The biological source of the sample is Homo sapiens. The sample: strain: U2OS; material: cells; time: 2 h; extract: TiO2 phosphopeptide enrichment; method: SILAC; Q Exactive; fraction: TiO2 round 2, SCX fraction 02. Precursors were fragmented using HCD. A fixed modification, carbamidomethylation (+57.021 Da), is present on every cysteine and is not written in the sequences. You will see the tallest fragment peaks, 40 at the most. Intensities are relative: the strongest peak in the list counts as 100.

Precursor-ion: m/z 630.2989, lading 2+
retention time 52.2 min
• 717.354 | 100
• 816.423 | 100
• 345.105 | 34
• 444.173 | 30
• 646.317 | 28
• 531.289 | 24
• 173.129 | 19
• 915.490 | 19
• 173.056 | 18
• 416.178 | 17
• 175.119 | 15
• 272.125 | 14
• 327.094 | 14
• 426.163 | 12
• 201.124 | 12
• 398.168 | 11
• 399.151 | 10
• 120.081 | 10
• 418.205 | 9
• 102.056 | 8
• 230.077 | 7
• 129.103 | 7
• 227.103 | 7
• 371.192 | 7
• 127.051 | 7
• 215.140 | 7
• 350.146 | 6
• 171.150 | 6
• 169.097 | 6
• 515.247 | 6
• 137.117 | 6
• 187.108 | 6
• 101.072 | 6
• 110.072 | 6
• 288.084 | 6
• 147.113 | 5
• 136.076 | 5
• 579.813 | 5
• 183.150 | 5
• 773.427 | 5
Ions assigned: 175.12: y1; 418.21: y3; 531.29: y4; 646.32: y5; 717.35: y6; 816.42: y7; 915.49: y8; 173.06: b2; 230.08: b3; 345.11: b4; 444.17: b5; 327.09: b4-18; 426.16: b5-18; 416.18: a5; 272.13: internal-GDV; 288.08: internal-DGD; 371.19: internal-GDVV; 101.07: immonium Q
Likeliest peptide: GDGDVVADIQDR
Confidence in the match: confident, 99%
Elemental formula: C50H82N16O22; Monoisotopic mass: 1258.5790 Da; Explained intensity: 74%; Protein match: Male-enhanced antigen 1 (MEA1, Q16626); Residues: 88-99; Organism: Homo sapiens; Order taken from the database: G1-D2, Q10-D11